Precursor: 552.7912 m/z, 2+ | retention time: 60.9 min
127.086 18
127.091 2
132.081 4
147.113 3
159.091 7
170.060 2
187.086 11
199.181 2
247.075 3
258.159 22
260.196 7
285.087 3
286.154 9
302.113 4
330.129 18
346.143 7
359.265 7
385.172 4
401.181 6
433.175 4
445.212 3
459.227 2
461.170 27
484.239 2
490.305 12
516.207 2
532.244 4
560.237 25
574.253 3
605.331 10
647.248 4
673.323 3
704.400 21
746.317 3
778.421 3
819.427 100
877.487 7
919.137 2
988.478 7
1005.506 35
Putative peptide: VWDVDMVIK
How sure: 99%
Theoretical neutral mass: 1103.5685 Da; Matched intensity: 75%; Bond coverage: 8 of 8; Protein: Alanine dehydrogenase 2 (ald2, Q931P7); Measured neutral mass: 1103.568 Da; Residues the ladder does not order: none
Marked peaks: y1 (147.113); y2 (260.196); y3 (359.265); y4 (490.305); y5 (605.331); y6 (704.400); y7 (819.427); y8 (1005.506); b2 (286.154); b3 (401.181); b6 (746.317); y8-NH3 (988.478); a2 (258.159); int(DM) (247.075); int(WD) (302.113); int(DVD) (330.129); int(VDM) (346.143); int(VDMV) (445.212); int(DMVI) (459.227); int(DVDM) (461.170); int(WDVD) (516.207); imm W (159.091)

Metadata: Material from Staphylococcus aureus was analysed. Recorded for this sample: extract: insoluble protein fraction, trypsin digest. The protease used was trypsin. Source instrument: Q Exactive.